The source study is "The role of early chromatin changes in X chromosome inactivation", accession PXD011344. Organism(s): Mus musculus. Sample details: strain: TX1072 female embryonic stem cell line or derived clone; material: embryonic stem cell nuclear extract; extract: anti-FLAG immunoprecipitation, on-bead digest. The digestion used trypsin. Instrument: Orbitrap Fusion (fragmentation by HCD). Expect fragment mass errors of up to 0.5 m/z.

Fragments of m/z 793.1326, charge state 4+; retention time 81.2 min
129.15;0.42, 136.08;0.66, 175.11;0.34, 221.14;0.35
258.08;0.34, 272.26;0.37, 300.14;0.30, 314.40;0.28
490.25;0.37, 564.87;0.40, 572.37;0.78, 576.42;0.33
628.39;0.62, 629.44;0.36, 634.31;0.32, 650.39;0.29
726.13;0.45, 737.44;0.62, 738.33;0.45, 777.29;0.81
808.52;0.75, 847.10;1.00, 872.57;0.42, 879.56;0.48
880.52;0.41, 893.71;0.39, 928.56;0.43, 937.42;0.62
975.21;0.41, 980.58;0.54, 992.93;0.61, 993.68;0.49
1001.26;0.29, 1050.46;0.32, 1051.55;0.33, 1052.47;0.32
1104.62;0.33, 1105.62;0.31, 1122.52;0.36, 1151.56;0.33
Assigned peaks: 175.11 y1 +R; 572.37 y4 +PHY; 937.42 y7 +YSD; 1050.46 y8 +L; 1151.56 y9 +T; 576.42 y9 2+; 847.10 y14 2+; 490.25 b4; 1122.52 b10; 1001.26 b18-H2O 2+; 136.08 Y immonium
Candidates, best first:
1. KFDVPSMESTLNQPAMLETLYSDPHYR (strong, 90%)
Mods: none
Calculated monoisotopic mass: 3168.4896 Da
Error: +3.7 ppm
Matched intensity: 30%
Source protein: Centrosomal protein of 85 kDa (Cep85, Q8BMK0)
Location: 177-203
Organism: Mus musculus
Observed mass: 3168.501 Da